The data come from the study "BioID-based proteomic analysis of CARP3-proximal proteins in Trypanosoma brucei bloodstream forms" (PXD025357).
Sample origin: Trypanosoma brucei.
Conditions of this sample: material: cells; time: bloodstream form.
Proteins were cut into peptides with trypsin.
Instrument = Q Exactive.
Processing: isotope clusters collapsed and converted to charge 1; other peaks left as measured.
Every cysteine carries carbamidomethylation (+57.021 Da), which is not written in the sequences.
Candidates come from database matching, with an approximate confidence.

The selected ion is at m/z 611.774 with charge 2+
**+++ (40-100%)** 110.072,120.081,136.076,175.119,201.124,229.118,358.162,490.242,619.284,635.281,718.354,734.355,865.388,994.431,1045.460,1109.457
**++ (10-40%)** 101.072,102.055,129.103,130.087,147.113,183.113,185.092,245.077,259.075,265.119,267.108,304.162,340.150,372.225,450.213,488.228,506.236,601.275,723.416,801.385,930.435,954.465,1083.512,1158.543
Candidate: LDEM(ox)VEWER
How sure: 99%
Share of listed intensity explained: 59% | Backbone bonds with an ion: 8 of 8 | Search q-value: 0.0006 | Organism: Trypanosoma brucei | Precursor neutral mass: 1221.533 Da
Interpreted peaks:
- y1, 175.119
- y2, 304.162
- y3, 490.242
- y4, 619.284
- y5, 718.354
- y6, 865.388
- y7, 994.431
- y8, 1109.457
- b2, 229.118
- b3, 358.162
- y4-H2O, 601.275
- y6-CH4SO, 801.385
- y7-CH4SO, 930.435
- y8-CH4SO, 1045.460
- b3-H2O, 340.150
- a2, 201.124
- DE internal, 245.077
- imm. E, 102.055